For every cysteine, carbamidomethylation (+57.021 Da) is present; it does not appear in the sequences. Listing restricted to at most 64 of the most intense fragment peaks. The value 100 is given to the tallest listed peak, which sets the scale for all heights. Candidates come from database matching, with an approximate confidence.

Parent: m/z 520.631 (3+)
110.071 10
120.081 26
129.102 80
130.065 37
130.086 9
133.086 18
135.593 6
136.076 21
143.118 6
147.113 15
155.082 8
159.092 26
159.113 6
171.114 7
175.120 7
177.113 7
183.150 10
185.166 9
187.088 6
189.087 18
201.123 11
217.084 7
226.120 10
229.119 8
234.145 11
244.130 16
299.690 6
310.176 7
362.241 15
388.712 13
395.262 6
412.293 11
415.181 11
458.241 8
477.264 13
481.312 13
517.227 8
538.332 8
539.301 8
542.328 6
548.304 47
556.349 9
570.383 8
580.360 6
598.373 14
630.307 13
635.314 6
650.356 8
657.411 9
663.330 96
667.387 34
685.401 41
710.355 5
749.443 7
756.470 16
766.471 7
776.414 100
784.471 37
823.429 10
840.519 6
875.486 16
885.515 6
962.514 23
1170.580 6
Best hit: KVALWSVLDADKSK, almost certain, 99%
Elemental formula: C71H118N18O21
Calculated mass: 1558.8719 Da
Bonds covered: 10 of 13
Protein match: D-lactate dehydrogenase [cytochrome] 1, mitochondrial (DLD1, P32891)
Taxon: Saccharomyces cerevisiae
Precursor neutral mass: 1558.871 Da
Stretches of unproven order: K1-L4
Identified fragments:
y1 147.113
y2 234.145
y3 362.241
y4 477.264
y5 548.304
y6 663.330
y7 776.414
y7(2+) 388.712
y8 875.486
y9 962.514
b4 412.293
b5 598.373
b5(2+) 299.690
b6 685.401
b7 784.471
y1-H2O 129.102
y1-NH3 130.086
b4-NH3 395.262
b5-H2O 580.360
b6-H2O 667.387
b7-H2O 766.471
a6 657.411
internal-VA-CO 143.118
internal-VA 171.114
internal-LD-CO 201.123
internal-LD 229.119
internal-DK 244.130
internal-LDAD 415.181
internal-ALWS 458.241
Imm-W 159.092

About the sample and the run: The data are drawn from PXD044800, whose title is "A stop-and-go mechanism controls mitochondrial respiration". Sample: Saccharomyces cerevisiae. Sample conditions: material: mitochondria. The proteins were cleaved with trypsin. The instrument used was Orbitrap Exploris 480.